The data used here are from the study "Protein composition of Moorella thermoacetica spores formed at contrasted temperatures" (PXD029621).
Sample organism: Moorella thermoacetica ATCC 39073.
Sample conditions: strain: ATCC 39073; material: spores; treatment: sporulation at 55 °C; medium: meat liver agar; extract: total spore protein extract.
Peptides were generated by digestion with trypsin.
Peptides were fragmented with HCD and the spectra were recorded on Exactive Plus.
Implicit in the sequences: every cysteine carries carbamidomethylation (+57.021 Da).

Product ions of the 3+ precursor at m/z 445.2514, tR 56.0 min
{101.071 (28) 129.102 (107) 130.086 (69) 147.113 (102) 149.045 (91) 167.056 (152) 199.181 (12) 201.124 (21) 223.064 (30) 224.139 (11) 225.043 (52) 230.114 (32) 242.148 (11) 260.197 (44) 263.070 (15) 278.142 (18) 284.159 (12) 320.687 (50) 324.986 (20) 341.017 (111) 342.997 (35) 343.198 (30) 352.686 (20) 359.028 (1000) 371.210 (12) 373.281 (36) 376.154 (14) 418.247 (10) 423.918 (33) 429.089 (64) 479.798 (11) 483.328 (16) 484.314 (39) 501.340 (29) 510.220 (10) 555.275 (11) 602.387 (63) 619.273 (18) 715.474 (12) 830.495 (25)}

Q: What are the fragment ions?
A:
147.113	y1
260.197	y2
373.281	y3
501.340	y4
602.387	y5
715.474	y6
830.495	y7
479.798	y8++
263.070	b2
376.154	b3
619.273	b5
129.102	y1-H2O
130.086	y1-NH3
483.328	y4-H2O
484.314	y4-NH3
555.275	b5-CH4SO
423.918	parent-CH4SO+++
101.071	immonium Q

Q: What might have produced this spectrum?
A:
1. M(+15.99)DLKDITQLIK, 99%